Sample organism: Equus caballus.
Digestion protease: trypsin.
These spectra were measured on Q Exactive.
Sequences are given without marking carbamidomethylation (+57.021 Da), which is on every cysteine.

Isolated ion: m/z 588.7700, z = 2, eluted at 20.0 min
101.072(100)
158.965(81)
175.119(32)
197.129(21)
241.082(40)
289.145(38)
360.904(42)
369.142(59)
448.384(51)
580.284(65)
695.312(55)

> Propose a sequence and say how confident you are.
(-17.03)-QEQIDNQYR, 0.99

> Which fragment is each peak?
101.072 [imm Q] | 175.119 [y1] | 241.082 [b2] | 369.142 [b3] | 580.284 [y4] | 695.312 [y5]

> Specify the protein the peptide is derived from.
Spectrin alpha chain, non-erythrocytic 1 (SPTAN1, F6UPM7), residues 1058 to 1066.

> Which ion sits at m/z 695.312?
Peak at m/z 695.312, assigned y5: the last 5 residues (DNQYR), charge 1+.